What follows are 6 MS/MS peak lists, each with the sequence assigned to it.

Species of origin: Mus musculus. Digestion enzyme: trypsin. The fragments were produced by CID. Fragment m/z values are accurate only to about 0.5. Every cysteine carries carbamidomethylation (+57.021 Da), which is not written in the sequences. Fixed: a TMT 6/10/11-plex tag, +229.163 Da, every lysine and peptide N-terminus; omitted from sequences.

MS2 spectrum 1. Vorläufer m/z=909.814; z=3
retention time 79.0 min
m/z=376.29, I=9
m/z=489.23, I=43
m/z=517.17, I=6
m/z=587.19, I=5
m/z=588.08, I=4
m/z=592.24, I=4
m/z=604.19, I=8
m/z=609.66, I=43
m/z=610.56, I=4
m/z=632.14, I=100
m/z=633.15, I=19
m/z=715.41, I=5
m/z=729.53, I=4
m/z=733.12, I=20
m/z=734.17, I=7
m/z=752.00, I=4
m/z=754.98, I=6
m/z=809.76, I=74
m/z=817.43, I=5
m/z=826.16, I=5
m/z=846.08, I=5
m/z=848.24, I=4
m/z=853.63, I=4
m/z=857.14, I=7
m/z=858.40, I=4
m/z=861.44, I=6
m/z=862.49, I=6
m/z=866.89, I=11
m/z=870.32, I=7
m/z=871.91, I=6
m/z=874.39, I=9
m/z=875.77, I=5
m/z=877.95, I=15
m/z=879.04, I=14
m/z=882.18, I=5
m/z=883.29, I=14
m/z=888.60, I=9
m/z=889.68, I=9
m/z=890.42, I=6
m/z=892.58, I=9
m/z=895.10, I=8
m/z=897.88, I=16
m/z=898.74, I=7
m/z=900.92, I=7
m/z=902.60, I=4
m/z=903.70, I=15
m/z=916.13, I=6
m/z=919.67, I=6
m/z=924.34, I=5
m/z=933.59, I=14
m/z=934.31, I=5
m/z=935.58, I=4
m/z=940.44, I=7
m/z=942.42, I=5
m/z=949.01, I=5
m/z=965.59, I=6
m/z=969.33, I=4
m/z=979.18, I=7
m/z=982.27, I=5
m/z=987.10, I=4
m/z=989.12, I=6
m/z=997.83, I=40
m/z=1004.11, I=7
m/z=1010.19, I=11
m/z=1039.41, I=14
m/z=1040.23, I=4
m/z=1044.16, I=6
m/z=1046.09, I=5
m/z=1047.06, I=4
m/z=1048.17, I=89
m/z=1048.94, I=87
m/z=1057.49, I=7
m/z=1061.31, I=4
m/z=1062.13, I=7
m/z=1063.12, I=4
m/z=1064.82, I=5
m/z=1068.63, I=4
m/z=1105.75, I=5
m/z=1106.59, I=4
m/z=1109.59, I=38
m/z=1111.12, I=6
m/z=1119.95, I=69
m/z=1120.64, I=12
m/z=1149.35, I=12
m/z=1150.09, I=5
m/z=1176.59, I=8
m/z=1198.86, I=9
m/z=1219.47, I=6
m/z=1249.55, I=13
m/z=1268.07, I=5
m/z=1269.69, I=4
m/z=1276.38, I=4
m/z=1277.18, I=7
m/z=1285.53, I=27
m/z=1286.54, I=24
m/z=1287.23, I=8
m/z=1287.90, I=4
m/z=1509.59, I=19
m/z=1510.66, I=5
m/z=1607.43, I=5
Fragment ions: 376.29 y1 | 489.23 y2 | 604.19 y3 | 733.12 y4 | 848.24 y5 | 1109.59 y7 | 1509.59 y11 | 1048.17 y15^2 | 1149.35 y17^2 | 1198.86 y18^2 | 517.17 b3 | 632.14 b4 | 861.44 b7 | 609.66 b8^2 | 809.76 b12^2 | 866.89 b13^2 | 940.44 b14^2 | 997.83 b15^2 | 1119.95 b17^2 | 1176.59 b18^2 | 1039.41 y15-18^2 | 903.70 prec-18^3 | 633.15 b4 isotope | 734.17 y4 isotope | 1510.66 y11 isotope
Leading candidate: TVSN[+0.9840]GTAKPTSDNFDEDLK [0.95]
Share of listed intensity explained: 53%
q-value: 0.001
Protein match: Transmembrane protein 87B (Tmem87b, Q8BKU8)
Order not fixed by the main ion series: G5-A7, P9-D12

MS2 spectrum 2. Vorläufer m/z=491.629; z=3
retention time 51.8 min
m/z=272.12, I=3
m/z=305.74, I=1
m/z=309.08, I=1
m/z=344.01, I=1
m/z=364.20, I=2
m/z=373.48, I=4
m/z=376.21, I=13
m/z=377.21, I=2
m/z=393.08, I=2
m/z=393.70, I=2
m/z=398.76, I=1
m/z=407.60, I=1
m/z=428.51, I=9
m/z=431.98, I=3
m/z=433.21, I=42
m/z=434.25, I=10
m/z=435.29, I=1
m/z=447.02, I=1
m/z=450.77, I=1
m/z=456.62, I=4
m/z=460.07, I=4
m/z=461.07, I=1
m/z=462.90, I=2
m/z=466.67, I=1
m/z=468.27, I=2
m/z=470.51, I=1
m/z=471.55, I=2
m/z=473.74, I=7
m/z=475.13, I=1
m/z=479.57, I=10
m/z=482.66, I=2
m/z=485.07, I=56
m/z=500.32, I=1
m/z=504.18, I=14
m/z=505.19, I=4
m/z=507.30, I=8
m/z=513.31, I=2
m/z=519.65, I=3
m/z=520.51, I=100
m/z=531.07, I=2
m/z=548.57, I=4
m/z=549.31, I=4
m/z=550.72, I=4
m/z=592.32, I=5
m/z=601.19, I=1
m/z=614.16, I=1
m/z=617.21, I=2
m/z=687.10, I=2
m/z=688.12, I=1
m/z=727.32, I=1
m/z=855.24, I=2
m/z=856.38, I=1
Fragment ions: 376.21 y1 | 433.21 y2 | 504.18 y3 | 687.10 b4 | 428.51 b6^2 | 485.07 b7^2 | 520.51 b8^2 | 377.21 y1 isotope | 434.25 y2 isotope | 505.19 y3 isotope | 688.12 b4 isotope
Leading candidate: SPICPALAGK picked at isotope +1 [0.99]
Share of listed intensity explained: 70%
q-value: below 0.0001
Protein match: NAD-dependent protein deacylase sirtuin-5, mitochondrial (Sirt5, Q8K2C6)
Order not fixed by the main ion series: S1-C4, P5-A6

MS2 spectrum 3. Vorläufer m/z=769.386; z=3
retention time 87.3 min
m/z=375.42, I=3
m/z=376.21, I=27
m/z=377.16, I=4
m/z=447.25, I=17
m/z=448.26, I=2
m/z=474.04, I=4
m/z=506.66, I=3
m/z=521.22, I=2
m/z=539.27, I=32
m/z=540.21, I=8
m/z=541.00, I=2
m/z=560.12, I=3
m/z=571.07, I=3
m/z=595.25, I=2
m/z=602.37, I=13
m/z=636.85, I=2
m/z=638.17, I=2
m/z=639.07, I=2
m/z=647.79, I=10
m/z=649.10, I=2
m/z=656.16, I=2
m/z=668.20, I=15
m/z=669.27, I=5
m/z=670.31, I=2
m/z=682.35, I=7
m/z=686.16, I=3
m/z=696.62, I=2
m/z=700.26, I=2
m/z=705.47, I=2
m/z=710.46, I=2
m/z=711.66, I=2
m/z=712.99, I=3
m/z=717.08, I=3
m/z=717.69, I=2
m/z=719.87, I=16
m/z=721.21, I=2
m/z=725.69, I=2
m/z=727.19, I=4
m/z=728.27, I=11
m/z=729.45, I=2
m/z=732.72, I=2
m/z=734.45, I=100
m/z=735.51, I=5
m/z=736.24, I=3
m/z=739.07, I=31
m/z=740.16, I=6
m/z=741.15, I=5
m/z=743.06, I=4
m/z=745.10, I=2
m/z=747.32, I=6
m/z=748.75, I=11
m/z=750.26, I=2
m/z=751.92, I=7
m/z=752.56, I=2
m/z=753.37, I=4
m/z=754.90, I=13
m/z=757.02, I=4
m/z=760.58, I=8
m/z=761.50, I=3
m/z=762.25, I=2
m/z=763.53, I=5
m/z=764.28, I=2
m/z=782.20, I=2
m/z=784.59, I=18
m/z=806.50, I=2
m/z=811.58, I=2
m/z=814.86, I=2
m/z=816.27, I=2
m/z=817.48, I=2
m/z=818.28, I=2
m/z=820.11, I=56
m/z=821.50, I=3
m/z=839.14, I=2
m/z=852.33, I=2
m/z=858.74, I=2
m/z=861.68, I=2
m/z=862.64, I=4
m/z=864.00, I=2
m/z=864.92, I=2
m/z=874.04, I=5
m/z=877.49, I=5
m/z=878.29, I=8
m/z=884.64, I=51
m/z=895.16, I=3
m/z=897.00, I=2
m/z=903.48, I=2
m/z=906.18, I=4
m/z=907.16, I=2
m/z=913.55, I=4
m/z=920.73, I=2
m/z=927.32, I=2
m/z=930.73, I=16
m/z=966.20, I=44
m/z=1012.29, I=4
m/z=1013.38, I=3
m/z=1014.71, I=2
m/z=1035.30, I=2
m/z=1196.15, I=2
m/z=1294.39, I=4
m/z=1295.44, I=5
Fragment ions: 376.21 y1 | 539.27 y2 | 668.20 y3 | 739.07 y4 | 852.33 y5 | 1012.29 y6 | 686.16 b4 | 1294.39 b9 | 647.79 b9^2 | 728.27 b10^2 | 784.59 b11^2 | 820.11 b12^2 | 884.64 b13^2 | 966.20 b14^2 | 878.29 a6 | 377.16 y1 isotope | 540.21 y2 isotope | 740.16 y4 isotope | 1013.38 y6 isotope
Leading candidate: DLIN[+0.9840]GYECVCLAEYK [0.95]
Share of listed intensity explained: 46%
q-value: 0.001
Protein match: Delta and Notch-like epidermal growth factor-related receptor (Dner, Q8JZM4)
Order not fixed by the main ion series: D1-N4, G5-V9

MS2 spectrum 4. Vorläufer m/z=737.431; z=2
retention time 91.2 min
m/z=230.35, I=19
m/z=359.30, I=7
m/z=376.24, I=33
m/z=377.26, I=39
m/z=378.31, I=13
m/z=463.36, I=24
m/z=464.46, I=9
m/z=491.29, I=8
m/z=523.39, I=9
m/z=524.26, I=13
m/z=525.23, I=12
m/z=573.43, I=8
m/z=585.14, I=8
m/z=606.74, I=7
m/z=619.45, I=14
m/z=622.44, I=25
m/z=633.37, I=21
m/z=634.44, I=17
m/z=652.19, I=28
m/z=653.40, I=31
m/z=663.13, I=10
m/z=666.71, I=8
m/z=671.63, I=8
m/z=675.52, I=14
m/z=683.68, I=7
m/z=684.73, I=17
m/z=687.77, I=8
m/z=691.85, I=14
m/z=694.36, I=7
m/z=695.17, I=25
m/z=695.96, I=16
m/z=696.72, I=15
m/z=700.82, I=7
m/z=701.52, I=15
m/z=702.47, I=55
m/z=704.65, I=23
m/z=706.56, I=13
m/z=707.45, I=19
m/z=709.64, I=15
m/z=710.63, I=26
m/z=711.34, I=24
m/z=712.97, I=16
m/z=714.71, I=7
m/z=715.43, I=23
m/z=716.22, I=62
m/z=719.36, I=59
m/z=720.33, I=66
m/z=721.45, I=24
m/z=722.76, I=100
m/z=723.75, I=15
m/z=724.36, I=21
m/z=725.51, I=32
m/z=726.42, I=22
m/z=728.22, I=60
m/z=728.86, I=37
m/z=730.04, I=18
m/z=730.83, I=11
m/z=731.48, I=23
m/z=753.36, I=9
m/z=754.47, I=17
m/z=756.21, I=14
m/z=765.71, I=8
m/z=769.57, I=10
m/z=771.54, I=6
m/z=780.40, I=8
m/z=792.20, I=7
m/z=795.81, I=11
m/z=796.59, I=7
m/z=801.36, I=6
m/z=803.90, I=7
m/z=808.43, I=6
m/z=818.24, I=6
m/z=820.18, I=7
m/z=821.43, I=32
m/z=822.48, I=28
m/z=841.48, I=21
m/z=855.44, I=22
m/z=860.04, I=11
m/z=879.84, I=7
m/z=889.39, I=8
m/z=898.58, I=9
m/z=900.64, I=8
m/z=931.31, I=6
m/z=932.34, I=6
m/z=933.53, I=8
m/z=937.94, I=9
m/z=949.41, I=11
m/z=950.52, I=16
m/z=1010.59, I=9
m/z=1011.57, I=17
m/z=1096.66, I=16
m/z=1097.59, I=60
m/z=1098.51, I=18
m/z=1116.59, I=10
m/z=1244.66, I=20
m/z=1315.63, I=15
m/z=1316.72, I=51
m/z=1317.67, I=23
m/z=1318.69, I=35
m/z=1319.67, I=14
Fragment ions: 376.24 y1 | 463.36 y2 | 633.37 y4 | 720.33 y5 | 821.43 y6 | 949.41 y7 | 1096.66 y8 | 377.26 b1 | 524.26 b2 | 652.19 b3 | 753.36 b4 | 1010.59 b7 | 1097.59 b8 | 359.30 y1-17 | 728.22 prec-18^2 | 728.86 prec-17^2 | 378.31 b1 isotope | 464.46 y2 isotope | 721.45 y5 isotope | 1098.51 b8 isotope
Leading candidate: FFQTSGLSK picked at isotope +1 [0.99]
Share of listed intensity explained: 28%
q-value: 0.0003
Protein match: Oncomodulin (Ocm, P51879)
Order not fixed by the main ion series: G6-L7

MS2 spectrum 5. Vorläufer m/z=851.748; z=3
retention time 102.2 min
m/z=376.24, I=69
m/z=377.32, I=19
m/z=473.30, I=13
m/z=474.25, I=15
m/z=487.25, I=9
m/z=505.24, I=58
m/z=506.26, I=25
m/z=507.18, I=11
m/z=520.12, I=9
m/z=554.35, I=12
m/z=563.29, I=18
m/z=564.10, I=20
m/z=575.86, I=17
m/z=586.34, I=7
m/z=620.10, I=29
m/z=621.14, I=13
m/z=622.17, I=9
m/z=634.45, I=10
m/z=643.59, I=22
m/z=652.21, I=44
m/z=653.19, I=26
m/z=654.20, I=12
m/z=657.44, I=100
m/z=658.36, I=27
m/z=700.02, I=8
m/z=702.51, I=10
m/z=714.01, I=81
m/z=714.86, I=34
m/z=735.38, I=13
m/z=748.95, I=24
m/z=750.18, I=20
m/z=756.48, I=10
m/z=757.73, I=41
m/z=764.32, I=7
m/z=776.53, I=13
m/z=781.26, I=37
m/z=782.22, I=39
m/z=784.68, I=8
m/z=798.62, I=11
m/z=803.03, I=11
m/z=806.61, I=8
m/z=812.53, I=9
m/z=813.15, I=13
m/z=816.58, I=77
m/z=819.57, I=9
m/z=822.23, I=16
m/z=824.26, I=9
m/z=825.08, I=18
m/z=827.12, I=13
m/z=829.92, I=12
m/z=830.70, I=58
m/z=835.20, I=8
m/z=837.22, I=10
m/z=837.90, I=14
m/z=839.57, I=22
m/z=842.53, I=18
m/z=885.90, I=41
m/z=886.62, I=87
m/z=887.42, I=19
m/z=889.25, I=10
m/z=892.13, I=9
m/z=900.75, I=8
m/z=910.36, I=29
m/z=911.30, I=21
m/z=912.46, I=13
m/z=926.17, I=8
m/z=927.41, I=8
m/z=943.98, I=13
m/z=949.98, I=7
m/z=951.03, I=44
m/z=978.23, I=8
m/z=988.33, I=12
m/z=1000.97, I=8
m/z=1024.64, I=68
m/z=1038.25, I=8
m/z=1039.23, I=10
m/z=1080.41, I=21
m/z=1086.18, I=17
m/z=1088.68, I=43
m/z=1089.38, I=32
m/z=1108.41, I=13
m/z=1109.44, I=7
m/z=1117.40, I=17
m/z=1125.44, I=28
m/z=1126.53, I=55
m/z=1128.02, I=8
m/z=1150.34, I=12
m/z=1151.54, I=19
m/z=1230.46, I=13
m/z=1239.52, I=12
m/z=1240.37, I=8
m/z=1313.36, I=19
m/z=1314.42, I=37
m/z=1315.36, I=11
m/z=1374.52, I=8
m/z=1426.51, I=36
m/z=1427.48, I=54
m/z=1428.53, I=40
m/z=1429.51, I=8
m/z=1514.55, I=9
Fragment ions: 376.24 y1 | 505.24 y2 | 652.21 y3 | 781.26 y4 | 910.36 y5 | 1125.44 y7 | 563.29 y7^2 | 735.38 b4 | 1150.34 b8 | 575.86 b8^2 | 657.44 b9^2 | 1426.51 b10 | 714.01 b10^2 | 757.73 b11^2 | 885.90 b13^2 | 1088.68 b16^2 | 764.32 y4-17 | 1108.41 y7-17 | 377.32 y1 isotope | 506.26 y2 isotope | 911.30 y5 isotope | 1109.44 y7-17 isotope
Leading candidate: NYDLDQDGYISQEEFEK picked at isotope +2 [0.95]; alternatively NYDLDQDGYISQ[+0.9840]EEFEK picked at isotope +1 [0.05]
Share of listed intensity explained: 34%
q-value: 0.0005
Protein match: RAS guanyl-releasing protein 1 (Rasgrp1, Q9Z1S3)
Order not fixed by the main ion series: N1-L4, D5-G8

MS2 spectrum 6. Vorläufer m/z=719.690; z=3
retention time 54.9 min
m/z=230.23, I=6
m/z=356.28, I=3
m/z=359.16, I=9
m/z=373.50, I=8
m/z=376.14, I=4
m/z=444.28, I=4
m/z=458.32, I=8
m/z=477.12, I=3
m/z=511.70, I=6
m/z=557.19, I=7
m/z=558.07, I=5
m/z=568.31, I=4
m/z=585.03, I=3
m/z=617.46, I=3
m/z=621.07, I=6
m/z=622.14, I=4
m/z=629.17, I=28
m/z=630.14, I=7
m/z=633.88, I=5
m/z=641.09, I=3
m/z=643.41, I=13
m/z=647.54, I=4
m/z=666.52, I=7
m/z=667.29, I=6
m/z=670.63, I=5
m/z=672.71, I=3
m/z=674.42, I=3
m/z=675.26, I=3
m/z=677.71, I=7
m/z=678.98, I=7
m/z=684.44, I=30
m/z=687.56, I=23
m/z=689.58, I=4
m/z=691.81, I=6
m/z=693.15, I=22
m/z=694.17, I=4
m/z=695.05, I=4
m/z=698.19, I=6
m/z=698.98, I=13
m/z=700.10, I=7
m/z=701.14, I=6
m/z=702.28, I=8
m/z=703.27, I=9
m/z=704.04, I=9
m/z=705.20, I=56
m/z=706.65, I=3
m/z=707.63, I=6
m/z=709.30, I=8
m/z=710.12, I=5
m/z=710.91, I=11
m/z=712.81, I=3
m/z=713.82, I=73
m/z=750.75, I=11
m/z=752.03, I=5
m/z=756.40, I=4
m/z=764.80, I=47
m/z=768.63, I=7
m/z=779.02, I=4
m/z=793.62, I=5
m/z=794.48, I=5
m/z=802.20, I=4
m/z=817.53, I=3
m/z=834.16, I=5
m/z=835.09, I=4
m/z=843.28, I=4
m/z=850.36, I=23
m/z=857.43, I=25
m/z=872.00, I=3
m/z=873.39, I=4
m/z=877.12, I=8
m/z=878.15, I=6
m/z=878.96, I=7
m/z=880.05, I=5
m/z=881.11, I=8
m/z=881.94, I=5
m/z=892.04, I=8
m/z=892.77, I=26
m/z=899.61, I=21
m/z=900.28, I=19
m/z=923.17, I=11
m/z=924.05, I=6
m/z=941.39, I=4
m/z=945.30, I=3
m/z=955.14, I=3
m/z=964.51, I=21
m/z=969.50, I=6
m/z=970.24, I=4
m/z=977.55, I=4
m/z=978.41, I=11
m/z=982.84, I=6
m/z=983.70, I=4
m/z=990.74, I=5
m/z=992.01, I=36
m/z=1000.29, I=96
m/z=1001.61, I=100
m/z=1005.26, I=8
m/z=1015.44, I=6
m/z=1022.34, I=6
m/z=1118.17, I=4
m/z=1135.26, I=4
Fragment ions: 629.17 y6 | 703.27 y14^2 | 850.36 y16^2 | 899.61 y17^2 | 359.16 b1 | 458.32 b2 | 621.07 b3 | 923.17 b6 | 764.80 b12^2 | 857.43 b14^2 | 892.77 b15^2 | 992.01 b17^2 | 713.82 prec-18^3 | 630.14 y6 isotope | 924.05 b6 isotope
Leading candidate: EVYMGNVIQGGEGQAPTR and a sodium ion in place of a proton (+21.982 Da), position not fixed by the fragments [0.90]
Protein match: Acetyl-CoA acetyltransferase, mitochondrial (Acat1, Q8QZT1)